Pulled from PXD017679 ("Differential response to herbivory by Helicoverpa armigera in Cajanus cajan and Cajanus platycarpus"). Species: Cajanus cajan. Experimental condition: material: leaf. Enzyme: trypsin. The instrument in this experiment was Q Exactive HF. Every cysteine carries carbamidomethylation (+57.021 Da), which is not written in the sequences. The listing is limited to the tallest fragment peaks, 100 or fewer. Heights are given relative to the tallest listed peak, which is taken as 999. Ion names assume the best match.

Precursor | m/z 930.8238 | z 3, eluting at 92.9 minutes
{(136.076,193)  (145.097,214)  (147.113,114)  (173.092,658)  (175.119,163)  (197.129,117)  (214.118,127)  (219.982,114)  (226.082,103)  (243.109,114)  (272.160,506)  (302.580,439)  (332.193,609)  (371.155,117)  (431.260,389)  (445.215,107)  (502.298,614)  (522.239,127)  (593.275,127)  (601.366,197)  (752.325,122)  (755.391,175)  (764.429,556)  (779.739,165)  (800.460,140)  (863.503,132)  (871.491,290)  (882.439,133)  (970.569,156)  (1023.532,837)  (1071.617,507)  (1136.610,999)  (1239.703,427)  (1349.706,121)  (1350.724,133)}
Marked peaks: 147.113 is y1 +K, 332.193 is y3 +GQ, 431.260 is y4 +V, 502.298 is y5 +A, 601.366 is y6 +V, 764.429 is y7 +Y, 863.503 is y8 +V, 1023.532 is y9 +C, 1136.610 is y10 +I, 173.092 is b2 +TA, 272.160 is b3 +V, 755.391 is b8-H2O, 145.097 is a2, 214.118 is NV internal, 243.109 is NQ internal, 522.239 is CVYV internal, 136.076 is imm Y
Shortlist:
* TAVATDTILNQQGQNVICVYVAVGQK	90%
Formula: C120H200N34O40S
Precursor error: +4.1 ppm
Share of listed intensity explained: 65%
Cleavages seen: 11 of 25
Measured neutral mass: 2789.450 Da